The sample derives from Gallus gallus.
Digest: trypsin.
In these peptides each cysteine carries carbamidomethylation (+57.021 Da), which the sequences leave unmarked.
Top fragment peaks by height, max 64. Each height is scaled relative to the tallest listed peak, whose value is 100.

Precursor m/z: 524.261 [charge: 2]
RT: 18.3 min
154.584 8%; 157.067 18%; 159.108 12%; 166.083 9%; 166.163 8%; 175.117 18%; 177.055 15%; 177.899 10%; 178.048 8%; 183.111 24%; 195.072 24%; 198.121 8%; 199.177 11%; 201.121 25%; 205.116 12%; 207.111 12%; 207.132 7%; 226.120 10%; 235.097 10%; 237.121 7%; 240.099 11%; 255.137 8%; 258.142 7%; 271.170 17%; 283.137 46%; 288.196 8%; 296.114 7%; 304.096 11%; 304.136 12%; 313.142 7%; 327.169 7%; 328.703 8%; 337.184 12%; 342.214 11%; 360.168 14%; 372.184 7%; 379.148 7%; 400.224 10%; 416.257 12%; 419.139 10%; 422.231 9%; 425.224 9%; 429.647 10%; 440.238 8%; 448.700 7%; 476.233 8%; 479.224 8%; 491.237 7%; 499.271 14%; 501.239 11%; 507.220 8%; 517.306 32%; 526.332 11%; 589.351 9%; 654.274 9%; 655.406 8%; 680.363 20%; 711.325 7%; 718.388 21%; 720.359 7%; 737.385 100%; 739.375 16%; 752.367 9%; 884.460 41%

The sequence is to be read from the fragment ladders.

The 2+ precursor at m/z 524.261 corresponds to a neutral mass of 1046.507 Da.

y ladder (C-terminus first), start = water + proton (19.018):
y1 175.117: +156.099 = R
y2 288.196: +113.079 = L/I
y 416.257: +128.061 = possibly Q, or A + G
y 517.306: +101.049 = T
y 680.363: +163.057 = Y
y 737.385: +57.022 = G
y 884.460: +147.075 = F
The last y ion falls 163.05 short of MH+, which corresponds to Y

Reading, N- to C-terminus: YFGYT[128.061 Da]LR (unresolved stretches are given as masses). L stands for leucine or isoleucine, which have the same mass.

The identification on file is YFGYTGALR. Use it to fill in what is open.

Gap 128.061 -> GA (128.059)
Total: 1046.519 Da calculated, 1046.507 Da from the precursor.

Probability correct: 99%
Peak annotations:
y(1)	175.117
y(2)-NH3	271.170
a(2)	283.137
y(2)	288.196
y(3)-NH3	342.214
y(4)	416.257
y(5)	517.306
y(6)	680.363
y(7)-NH3	720.359
y(7)	737.385
y(8)	884.460